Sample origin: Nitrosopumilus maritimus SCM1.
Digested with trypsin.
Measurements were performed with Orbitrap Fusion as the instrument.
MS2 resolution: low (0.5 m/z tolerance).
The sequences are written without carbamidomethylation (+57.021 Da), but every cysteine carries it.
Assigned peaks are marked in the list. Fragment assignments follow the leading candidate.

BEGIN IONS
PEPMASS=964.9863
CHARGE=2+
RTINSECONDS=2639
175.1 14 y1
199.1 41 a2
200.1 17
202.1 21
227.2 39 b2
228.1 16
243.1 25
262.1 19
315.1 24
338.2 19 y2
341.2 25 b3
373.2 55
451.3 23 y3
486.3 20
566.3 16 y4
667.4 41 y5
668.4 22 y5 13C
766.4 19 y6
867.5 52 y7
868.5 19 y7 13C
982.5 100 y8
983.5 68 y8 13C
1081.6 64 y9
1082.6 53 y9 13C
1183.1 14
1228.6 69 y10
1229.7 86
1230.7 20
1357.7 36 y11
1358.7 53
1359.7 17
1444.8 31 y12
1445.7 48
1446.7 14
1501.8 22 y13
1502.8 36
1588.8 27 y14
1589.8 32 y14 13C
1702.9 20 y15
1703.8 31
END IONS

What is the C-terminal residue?
Residue: arginine (R).

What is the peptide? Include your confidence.
#1 LINSGSEFVDTVTDLYR (high)

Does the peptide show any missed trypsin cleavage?
None were missed.

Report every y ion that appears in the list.
y1, y2, y3, y4, y5, y6, y7, y8, y9, y10, y11, y12, y13, y14 and y15.

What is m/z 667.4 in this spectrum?
The signal at m/z 667.4 is annotated y5: the last 5 residues (TDLYR), charge 1+.